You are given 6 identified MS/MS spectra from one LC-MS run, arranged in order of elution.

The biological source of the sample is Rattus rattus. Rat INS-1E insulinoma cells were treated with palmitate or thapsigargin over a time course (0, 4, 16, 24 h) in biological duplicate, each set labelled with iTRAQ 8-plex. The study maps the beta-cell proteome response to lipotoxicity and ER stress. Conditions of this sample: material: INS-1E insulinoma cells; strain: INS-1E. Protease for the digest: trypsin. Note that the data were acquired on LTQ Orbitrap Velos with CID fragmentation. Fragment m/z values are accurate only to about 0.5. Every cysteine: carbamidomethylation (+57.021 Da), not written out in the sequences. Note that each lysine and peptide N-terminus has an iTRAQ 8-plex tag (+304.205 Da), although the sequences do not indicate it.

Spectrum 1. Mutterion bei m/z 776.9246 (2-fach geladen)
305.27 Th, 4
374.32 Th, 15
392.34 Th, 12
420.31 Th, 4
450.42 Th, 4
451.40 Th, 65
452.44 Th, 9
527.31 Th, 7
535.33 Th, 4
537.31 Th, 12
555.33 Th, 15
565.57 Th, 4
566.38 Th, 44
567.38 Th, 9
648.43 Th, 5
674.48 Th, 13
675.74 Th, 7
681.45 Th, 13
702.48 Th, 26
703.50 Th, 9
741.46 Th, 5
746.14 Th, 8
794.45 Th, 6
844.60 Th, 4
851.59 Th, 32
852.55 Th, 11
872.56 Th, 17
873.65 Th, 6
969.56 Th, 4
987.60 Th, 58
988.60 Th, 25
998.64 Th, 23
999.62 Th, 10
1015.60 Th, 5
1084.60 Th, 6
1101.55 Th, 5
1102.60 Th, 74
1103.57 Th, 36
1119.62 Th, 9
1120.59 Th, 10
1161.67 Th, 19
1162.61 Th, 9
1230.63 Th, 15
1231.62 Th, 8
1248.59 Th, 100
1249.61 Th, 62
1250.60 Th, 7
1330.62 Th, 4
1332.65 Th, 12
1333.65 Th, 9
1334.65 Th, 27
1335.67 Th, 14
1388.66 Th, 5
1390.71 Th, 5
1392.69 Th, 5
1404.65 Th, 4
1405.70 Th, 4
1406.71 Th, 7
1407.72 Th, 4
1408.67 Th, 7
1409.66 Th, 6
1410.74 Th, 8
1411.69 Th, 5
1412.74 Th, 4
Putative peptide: SYFGLDDK (prob. 99%)
Modified residues: only the fixed ones | Formula: C57[13C]14H109N15[15N]2O21
Annotation:
305.27 Th, 4 "unassigned"
374.32 Th, 15 "unassigned"
392.34 Th, 12 "b1"
420.31 Th, 4 "unassigned"
450.42 Th, 4 "unassigned"
451.40 Th, 65 "y1"
452.44 Th, 9 "y1 13C"
527.31 Th, 7 "a2"
535.33 Th, 4 "unassigned"
537.31 Th, 12 "b2-H2O"
555.33 Th, 15 "b2"
565.57 Th, 4 "unassigned"
566.38 Th, 44 "y2"
567.38 Th, 9 "y2 13C"
648.43 Th, 5 "unassigned"
674.48 Th, 13 "a3"
675.74 Th, 7 "unassigned"
681.45 Th, 13 "y3"
702.48 Th, 26 "b3"
703.50 Th, 9 "b3 13C"
741.46 Th, 5 "b4-H2O"
746.14 Th, 8 "unassigned"
794.45 Th, 6 "y4"
844.60 Th, 4 "a5"
851.59 Th, 32 "y5"
852.55 Th, 11 "y5 13C"
872.56 Th, 17 "b5"
873.65 Th, 6 "b5 13C"
969.56 Th, 4 "b6-H2O"
987.60 Th, 58 "b6"
988.60 Th, 25 "b6 13C"
998.64 Th, 23 "y6"
999.62 Th, 10 "y6 13C"
1015.60 Th, 5 "unassigned"
1084.60 Th, 6 "b7-H2O"
1101.55 Th, 5 "unassigned"
1102.60 Th, 74 "b7"
1103.57 Th, 36 "b7 13C"
1119.62 Th, 9 "unassigned"
1120.59 Th, 10 "unassigned"
1161.67 Th, 19 "y7"
1162.61 Th, 9 "y7 13C"
1230.63 Th, 15 "unassigned"
1231.62 Th, 8 "unassigned"
1248.59 Th, 100 "unassigned"
1249.61 Th, 62 "unassigned"
1250.60 Th, 7 "unassigned"
1330.62 Th, 4 "unassigned"
1332.65 Th, 12 "unassigned"
1333.65 Th, 9 "unassigned"
1334.65 Th, 27 "unassigned"
1335.67 Th, 14 "unassigned"
1388.66 Th, 5 "unassigned"
1390.71 Th, 5 "unassigned"
1392.69 Th, 5 "unassigned"
1404.65 Th, 4 "unassigned"
1405.70 Th, 4 "unassigned"
1406.71 Th, 7 "unassigned"
1407.72 Th, 4 "unassigned"
1408.67 Th, 7 "unassigned"
1409.66 Th, 6 "unassigned"
1410.74 Th, 8 "unassigned"
1411.69 Th, 5 "unassigned"
1412.74 Th, 4 "unassigned"

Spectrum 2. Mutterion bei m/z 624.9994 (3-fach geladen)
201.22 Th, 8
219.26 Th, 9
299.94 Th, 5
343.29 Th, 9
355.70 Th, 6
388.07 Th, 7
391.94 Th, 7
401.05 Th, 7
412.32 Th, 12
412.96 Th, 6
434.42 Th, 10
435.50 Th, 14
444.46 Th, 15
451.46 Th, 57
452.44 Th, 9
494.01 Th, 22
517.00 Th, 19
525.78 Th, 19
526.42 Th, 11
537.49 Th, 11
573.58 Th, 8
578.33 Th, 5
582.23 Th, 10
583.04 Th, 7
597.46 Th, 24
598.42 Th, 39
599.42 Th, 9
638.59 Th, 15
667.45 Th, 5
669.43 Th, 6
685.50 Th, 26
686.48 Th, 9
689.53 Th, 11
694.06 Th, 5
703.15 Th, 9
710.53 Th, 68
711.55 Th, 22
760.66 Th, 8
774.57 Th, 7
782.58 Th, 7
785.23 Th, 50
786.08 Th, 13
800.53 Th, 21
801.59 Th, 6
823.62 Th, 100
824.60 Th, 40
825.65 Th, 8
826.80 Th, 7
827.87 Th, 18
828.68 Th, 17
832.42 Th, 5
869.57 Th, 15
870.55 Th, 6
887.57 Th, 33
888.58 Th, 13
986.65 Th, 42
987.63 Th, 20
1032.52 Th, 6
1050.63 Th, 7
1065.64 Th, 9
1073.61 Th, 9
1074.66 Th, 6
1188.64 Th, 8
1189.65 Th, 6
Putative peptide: EYILYSDSM(+15.99)K (prob. 99%)
Modified residues: oxidation on M9 | Formula: C70[13C]14H133N17[15N]2O26S
Annotation:
201.22 Th, 8 "unassigned"
219.26 Th, 9 "unassigned"
299.94 Th, 5 "y2^2"
343.29 Th, 9 "y3^2"
355.70 Th, 6 "unassigned"
388.07 Th, 7 "unassigned"
391.94 Th, 7 "unassigned"
401.05 Th, 7 "y4^2"
412.32 Th, 12 "b4^2"
412.96 Th, 6 "unassigned"
434.42 Th, 10 "b1 or y1-NH3"
435.50 Th, 14 "y5-H2O^2"
444.46 Th, 15 "y5^2"
451.46 Th, 57 "y1"
452.44 Th, 9 "y1 13C"
494.01 Th, 22 "b5^2"
517.00 Th, 19 "y6-H2O^2"
525.78 Th, 19 "y6^2"
526.42 Th, 11 "unassigned"
537.49 Th, 11 "b6^2"
573.58 Th, 8 "y7-H2O^2"
578.33 Th, 5 "unassigned"
582.23 Th, 10 "y7^2"
583.04 Th, 7 "unassigned"
597.46 Th, 24 "b2"
598.42 Th, 39 "y2"
599.42 Th, 9 "y2 13C"
638.59 Th, 15 "b8^2"
667.45 Th, 5 "y3-H2O"
669.43 Th, 6 "unassigned"
685.50 Th, 26 "y3"
686.48 Th, 9 "y3 13C"
689.53 Th, 11 "unassigned"
694.06 Th, 5 "unassigned"
703.15 Th, 9 "b9-H2O^2"
710.53 Th, 68 "b3"
711.55 Th, 22 "b3 13C"
760.66 Th, 8 "unassigned"
774.57 Th, 7 "unassigned"
782.58 Th, 7 "y4-H2O"
785.23 Th, 50 "unassigned"
786.08 Th, 13 "unassigned"
800.53 Th, 21 "y4"
801.59 Th, 6 "y4 13C"
823.62 Th, 100 "b4"
824.60 Th, 40 "b4 13C"
825.65 Th, 8 "unassigned"
826.80 Th, 7 "unassigned"
827.87 Th, 18 "unassigned"
828.68 Th, 17 "unassigned"
832.42 Th, 5 "unassigned"
869.57 Th, 15 "y5-H2O"
870.55 Th, 6 "unassigned"
887.57 Th, 33 "y5"
888.58 Th, 13 "y5 13C"
986.65 Th, 42 "b5"
987.63 Th, 20 "b5 13C"
1032.52 Th, 6 "unassigned"
1050.63 Th, 7 "y6"
1065.64 Th, 9 "unassigned"
1073.61 Th, 9 "b6"
1074.66 Th, 6 "b6 13C"
1188.64 Th, 8 "b7"
1189.65 Th, 6 "b7 13C"

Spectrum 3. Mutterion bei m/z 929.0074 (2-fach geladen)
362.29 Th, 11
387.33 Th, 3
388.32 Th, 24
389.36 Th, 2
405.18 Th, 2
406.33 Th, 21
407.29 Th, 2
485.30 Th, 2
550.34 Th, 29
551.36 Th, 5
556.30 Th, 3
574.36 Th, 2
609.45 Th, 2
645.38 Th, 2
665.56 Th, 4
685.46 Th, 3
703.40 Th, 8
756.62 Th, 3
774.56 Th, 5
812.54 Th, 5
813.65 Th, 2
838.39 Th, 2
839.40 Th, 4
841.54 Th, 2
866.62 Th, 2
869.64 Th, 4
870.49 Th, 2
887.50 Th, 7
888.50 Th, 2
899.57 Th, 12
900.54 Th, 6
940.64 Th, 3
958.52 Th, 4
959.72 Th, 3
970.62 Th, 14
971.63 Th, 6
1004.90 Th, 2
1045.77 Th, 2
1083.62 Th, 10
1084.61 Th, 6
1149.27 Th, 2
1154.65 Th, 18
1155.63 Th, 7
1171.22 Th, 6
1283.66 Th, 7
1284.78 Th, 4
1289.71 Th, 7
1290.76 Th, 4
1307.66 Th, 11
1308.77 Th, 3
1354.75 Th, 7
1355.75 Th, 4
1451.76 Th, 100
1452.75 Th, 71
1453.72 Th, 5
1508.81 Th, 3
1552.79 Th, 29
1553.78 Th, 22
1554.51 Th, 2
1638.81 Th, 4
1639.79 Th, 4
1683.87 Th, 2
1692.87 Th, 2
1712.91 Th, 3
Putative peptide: TPAEALASFDYIVR (prob. 99%)
Modified residues: only the fixed ones | Formula: C78[13C]7H133N20[15N]O25
Annotation:
362.29 Th, 11 "unassigned"
387.33 Th, 3 "y3"
388.32 Th, 24 "unassigned"
389.36 Th, 2 "unassigned"
405.18 Th, 2 "unassigned"
406.33 Th, 21 "b1"
407.29 Th, 2 "b1 13C"
485.30 Th, 2 "b2-H2O"
550.34 Th, 29 "y4"
551.36 Th, 5 "y4 13C"
556.30 Th, 3 "b3-H2O"
574.36 Th, 2 "b3"
609.45 Th, 2 "unassigned"
645.38 Th, 2 "unassigned"
665.56 Th, 4 "unassigned"
685.46 Th, 3 "b4-H2O"
703.40 Th, 8 "b4"
756.62 Th, 3 "unassigned"
774.56 Th, 5 "b5"
812.54 Th, 5 "y6"
813.65 Th, 2 "y6 13C"
838.39 Th, 2 "unassigned"
839.40 Th, 4 "unassigned"
841.54 Th, 2 "unassigned"
866.62 Th, 2 "unassigned"
869.64 Th, 4 "b6-H2O"
870.49 Th, 2 "unassigned"
887.50 Th, 7 "b6"
888.50 Th, 2 "b6 13C"
899.57 Th, 12 "y7"
900.54 Th, 6 "y7 13C"
940.64 Th, 3 "b7-H2O"
958.52 Th, 4 "b7"
959.72 Th, 3 "b7 13C"
970.62 Th, 14 "y8"
971.63 Th, 6 "y8 13C"
1004.90 Th, 2 "unassigned"
1045.77 Th, 2 "unassigned"
1083.62 Th, 10 "y9"
1084.61 Th, 6 "y9 13C"
1149.27 Th, 2 "unassigned"
1154.65 Th, 18 "y10"
1155.63 Th, 7 "y10 13C"
1171.22 Th, 6 "unassigned"
1283.66 Th, 7 "y11"
1284.78 Th, 4 "y11 13C"
1289.71 Th, 7 "b10-H2O"
1290.76 Th, 4 "b10-H2O 13C"
1307.66 Th, 11 "b10"
1308.77 Th, 3 "b10 13C"
1354.75 Th, 7 "y12"
1355.75 Th, 4 "y12 13C"
1451.76 Th, 100 "y13"
1452.75 Th, 71 "y13 13C"
1453.72 Th, 5 "unassigned"
1508.81 Th, 3 "unassigned"
1552.79 Th, 29 "unassigned"
1553.78 Th, 22 "unassigned"
1554.51 Th, 2 "unassigned"
1638.81 Th, 4 "unassigned"
1639.79 Th, 4 "unassigned"
1683.87 Th, 2 "unassigned"
1692.87 Th, 2 "unassigned"
1712.91 Th, 3 "unassigned"

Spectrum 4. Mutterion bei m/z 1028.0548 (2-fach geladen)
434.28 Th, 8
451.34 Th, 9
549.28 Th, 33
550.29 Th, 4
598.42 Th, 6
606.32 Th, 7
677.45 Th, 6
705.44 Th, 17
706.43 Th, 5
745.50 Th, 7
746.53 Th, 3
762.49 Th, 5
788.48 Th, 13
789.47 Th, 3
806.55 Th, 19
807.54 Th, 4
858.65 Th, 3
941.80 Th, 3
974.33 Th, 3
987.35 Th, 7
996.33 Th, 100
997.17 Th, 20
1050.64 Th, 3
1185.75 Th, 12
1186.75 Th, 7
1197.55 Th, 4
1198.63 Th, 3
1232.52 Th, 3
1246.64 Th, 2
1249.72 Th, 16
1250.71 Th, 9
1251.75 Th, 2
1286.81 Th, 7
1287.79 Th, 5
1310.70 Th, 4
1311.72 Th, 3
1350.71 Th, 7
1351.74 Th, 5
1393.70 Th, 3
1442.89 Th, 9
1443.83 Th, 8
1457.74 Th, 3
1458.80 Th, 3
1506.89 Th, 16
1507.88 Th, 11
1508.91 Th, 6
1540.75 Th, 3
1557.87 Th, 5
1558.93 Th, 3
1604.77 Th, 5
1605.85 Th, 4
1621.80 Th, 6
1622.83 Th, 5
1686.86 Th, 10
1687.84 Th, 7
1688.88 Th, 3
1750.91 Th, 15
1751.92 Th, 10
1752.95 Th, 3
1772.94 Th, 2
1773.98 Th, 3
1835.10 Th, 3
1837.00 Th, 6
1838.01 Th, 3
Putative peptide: EDGVTPFM(+15.99)IFFK (prob. 99%)
Modified residues: oxidation on M8 | Formula: C83[13C]14H147N19[15N]2O25S
Annotation:
434.28 Th, 8 "unassigned"
451.34 Th, 9 "y1"
549.28 Th, 33 "b2"
550.29 Th, 4 "b2 13C"
598.42 Th, 6 "y2"
606.32 Th, 7 "b3"
677.45 Th, 6 "a4"
705.44 Th, 17 "b4"
706.43 Th, 5 "b4 13C"
745.50 Th, 7 "y3"
746.53 Th, 3 "y3 13C"
762.49 Th, 5 "unassigned"
788.48 Th, 13 "b5-H2O"
789.47 Th, 3 "b5-H2O 13C"
806.55 Th, 19 "b5"
807.54 Th, 4 "b5 13C"
858.65 Th, 3 "y4"
941.80 Th, 3 "unassigned"
974.33 Th, 3 "unassigned"
987.35 Th, 7 "unassigned"
996.33 Th, 100 "unassigned"
997.17 Th, 20 "unassigned"
1050.64 Th, 3 "b7"
1185.75 Th, 12 "unassigned"
1186.75 Th, 7 "unassigned"
1197.55 Th, 4 "b8"
1198.63 Th, 3 "b8 13C"
1232.52 Th, 3 "unassigned"
1246.64 Th, 2 "unassigned"
1249.72 Th, 16 "y7"
1250.71 Th, 9 "y7 13C"
1251.75 Th, 2 "unassigned"
1286.81 Th, 7 "unassigned"
1287.79 Th, 5 "unassigned"
1310.70 Th, 4 "b9"
1311.72 Th, 3 "b9 13C"
1350.71 Th, 7 "y8"
1351.74 Th, 5 "y8 13C"
1393.70 Th, 3 "unassigned"
1442.89 Th, 9 "unassigned"
1443.83 Th, 8 "unassigned"
1457.74 Th, 3 "b10"
1458.80 Th, 3 "b10 13C"
1506.89 Th, 16 "y10"
1507.88 Th, 11 "y10 13C"
1508.91 Th, 6 "unassigned"
1540.75 Th, 3 "unassigned"
1557.87 Th, 5 "unassigned"
1558.93 Th, 3 "unassigned"
1604.77 Th, 5 "b11"
1605.85 Th, 4 "b11 13C"
1621.80 Th, 6 "y11"
1622.83 Th, 5 "y11 13C"
1686.86 Th, 10 "unassigned"
1687.84 Th, 7 "unassigned"
1688.88 Th, 3 "unassigned"
1750.91 Th, 15 "unassigned"
1751.92 Th, 10 "unassigned"
1752.95 Th, 3 "unassigned"
1772.94 Th, 2 "unassigned"
1773.98 Th, 3 "unassigned"
1835.10 Th, 3 "unassigned"
1837.00 Th, 6 "unassigned"
1838.01 Th, 3 "unassigned"

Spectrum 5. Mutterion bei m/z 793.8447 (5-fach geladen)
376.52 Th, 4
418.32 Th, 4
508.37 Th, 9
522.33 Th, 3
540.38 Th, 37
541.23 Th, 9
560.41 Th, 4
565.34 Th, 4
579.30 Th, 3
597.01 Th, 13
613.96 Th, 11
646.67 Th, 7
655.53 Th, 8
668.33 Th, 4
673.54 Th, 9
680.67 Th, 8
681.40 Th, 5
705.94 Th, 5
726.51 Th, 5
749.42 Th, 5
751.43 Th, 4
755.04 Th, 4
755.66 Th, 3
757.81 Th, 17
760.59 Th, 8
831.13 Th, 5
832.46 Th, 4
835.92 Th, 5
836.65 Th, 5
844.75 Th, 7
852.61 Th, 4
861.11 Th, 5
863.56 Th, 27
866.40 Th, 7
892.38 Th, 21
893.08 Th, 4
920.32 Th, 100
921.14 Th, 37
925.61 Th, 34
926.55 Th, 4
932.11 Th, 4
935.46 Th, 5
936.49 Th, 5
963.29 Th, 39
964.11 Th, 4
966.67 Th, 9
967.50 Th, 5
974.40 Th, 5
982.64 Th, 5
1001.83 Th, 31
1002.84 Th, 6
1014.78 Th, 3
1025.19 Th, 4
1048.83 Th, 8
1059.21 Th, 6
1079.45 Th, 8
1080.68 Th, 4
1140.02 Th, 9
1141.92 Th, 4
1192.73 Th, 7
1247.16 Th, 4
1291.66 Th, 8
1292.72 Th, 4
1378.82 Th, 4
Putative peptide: IM(+15.99)DATNILVSPLVYLYPDIPKEEAFGK (prob. 99%)
Modified residues: oxidation on M2 | Formula: C163[13C]21H294N39[15N]3O51S
Annotation:
376.52 Th, 4 "unassigned"
418.32 Th, 4 "b1"
508.37 Th, 9 "y2"
522.33 Th, 3 "unassigned"
540.38 Th, 37 "b7^2"
541.23 Th, 9 "unassigned"
560.41 Th, 4 "unassigned"
565.34 Th, 4 "b2"
579.30 Th, 3 "unassigned"
597.01 Th, 13 "b8^2"
613.96 Th, 11 "unassigned"
646.67 Th, 7 "unassigned"
655.53 Th, 8 "y3"
668.33 Th, 4 "unassigned"
673.54 Th, 9 "unassigned"
680.67 Th, 8 "unassigned"
681.40 Th, 5 "unassigned"
705.94 Th, 5 "unassigned"
726.51 Th, 5 "y4"
749.42 Th, 5 "unassigned"
751.43 Th, 4 "b4"
755.04 Th, 4 "unassigned"
755.66 Th, 3 "unassigned"
757.81 Th, 17 "y8^2"
760.59 Th, 8 "y14^3"
831.13 Th, 5 "unassigned"
832.46 Th, 4 "unassigned"
835.92 Th, 5 "unassigned"
836.65 Th, 5 "unassigned"
844.75 Th, 7 "b13^2"
852.61 Th, 4 "b5"
861.11 Th, 5 "unassigned"
863.56 Th, 27 "y17^3"
866.40 Th, 7 "unassigned"
892.38 Th, 21 "y18^3"
893.08 Th, 4 "unassigned"
920.32 Th, 100 "y11^2"
921.14 Th, 37 "unassigned"
925.61 Th, 34 "y19^3"
926.55 Th, 4 "unassigned"
932.11 Th, 4 "unassigned"
935.46 Th, 5 "unassigned"
936.49 Th, 5 "unassigned"
963.29 Th, 39 "y20^3"
964.11 Th, 4 "unassigned"
966.67 Th, 9 "b6 or y6-H2O"
967.50 Th, 5 "unassigned"
974.40 Th, 5 "unassigned"
982.64 Th, 5 "b15^2"
1001.83 Th, 31 "y12^2"
1002.84 Th, 6 "unassigned"
1014.78 Th, 3 "unassigned"
1025.19 Th, 4 "unassigned"
1048.83 Th, 8 "unassigned"
1059.21 Th, 6 "unassigned"
1079.45 Th, 8 "unassigned"
1080.68 Th, 4 "unassigned"
1140.02 Th, 9 "y14^2"
1141.92 Th, 4 "unassigned"
1192.73 Th, 7 "b8"
1247.16 Th, 4 "unassigned"
1291.66 Th, 8 "b9"
1292.72 Th, 4 "b9 13C"
1378.82 Th, 4 "b10"

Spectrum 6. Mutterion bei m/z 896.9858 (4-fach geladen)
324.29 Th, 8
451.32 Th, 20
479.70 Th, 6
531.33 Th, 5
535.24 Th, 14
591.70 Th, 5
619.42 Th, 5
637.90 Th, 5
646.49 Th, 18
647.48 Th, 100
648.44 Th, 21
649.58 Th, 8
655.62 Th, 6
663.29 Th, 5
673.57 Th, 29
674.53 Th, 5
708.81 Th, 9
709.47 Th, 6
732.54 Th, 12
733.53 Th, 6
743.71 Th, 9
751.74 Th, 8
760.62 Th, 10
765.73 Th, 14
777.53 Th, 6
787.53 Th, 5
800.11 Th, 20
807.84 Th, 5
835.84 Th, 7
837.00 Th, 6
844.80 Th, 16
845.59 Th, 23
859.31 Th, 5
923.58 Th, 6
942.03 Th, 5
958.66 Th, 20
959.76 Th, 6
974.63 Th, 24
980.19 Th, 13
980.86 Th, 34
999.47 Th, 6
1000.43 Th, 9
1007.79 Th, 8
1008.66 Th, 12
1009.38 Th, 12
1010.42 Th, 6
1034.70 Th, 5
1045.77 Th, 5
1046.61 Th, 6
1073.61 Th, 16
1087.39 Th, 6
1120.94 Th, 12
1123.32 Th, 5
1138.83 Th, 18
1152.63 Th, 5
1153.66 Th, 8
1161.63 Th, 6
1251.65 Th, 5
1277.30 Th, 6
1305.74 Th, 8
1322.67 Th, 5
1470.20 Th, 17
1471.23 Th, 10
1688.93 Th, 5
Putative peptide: GEQILLSDNAASLAVQTFLQM(+15.99)CNLPVK (prob. 99%)
Modified residues: oxidation on M21 | Formula: C143[13C]14H262N40[15N]2O48S2
Annotation:
324.29 Th, 8 "y3^2"
451.32 Th, 20 "y1"
479.70 Th, 6 "unassigned"
531.33 Th, 5 "unassigned"
535.24 Th, 14 "unassigned"
591.70 Th, 5 "unassigned"
619.42 Th, 5 "b3"
637.90 Th, 5 "unassigned"
646.49 Th, 18 "unassigned"
647.48 Th, 100 "y3"
648.44 Th, 21 "y3 13C"
649.58 Th, 8 "unassigned"
655.62 Th, 6 "y8^2"
663.29 Th, 5 "unassigned"
673.57 Th, 29 "b10^2"
674.53 Th, 5 "unassigned"
708.81 Th, 9 "unassigned"
709.47 Th, 6 "unassigned"
732.54 Th, 12 "b4"
733.53 Th, 6 "b4 13C"
743.71 Th, 9 "unassigned"
751.74 Th, 8 "unassigned"
760.62 Th, 10 "y4"
765.73 Th, 14 "unassigned"
777.53 Th, 6 "unassigned"
787.53 Th, 5 "unassigned"
800.11 Th, 20 "b13-H2O^2"
807.84 Th, 5 "unassigned"
835.84 Th, 7 "unassigned"
837.00 Th, 6 "unassigned"
844.80 Th, 16 "b14^2"
845.59 Th, 23 "b5"
859.31 Th, 5 "unassigned"
923.58 Th, 6 "unassigned"
942.03 Th, 5 "unassigned"
958.66 Th, 20 "b6"
959.76 Th, 6 "b6 13C"
974.63 Th, 24 "unassigned"
980.19 Th, 13 "unassigned"
980.86 Th, 34 "unassigned"
999.47 Th, 6 "unassigned"
1000.43 Th, 9 "unassigned"
1007.79 Th, 8 "unassigned"
1008.66 Th, 12 "b17^2"
1009.38 Th, 12 "unassigned"
1010.42 Th, 6 "unassigned"
1034.70 Th, 5 "y6"
1045.77 Th, 5 "b7"
1046.61 Th, 6 "unassigned"
1073.61 Th, 16 "unassigned"
1087.39 Th, 6 "unassigned"
1120.94 Th, 12 "y17^2"
1123.32 Th, 5 "unassigned"
1138.83 Th, 18 "b19^2"
1152.63 Th, 5 "unassigned"
1153.66 Th, 8 "unassigned"
1161.63 Th, 6 "unassigned"
1251.65 Th, 5 "unassigned"
1277.30 Th, 6 "unassigned"
1305.74 Th, 8 "unassigned"
1322.67 Th, 5 "unassigned"
1470.20 Th, 17 "b24^2"
1471.23 Th, 10 "unassigned"
1688.93 Th, 5 "unassigned"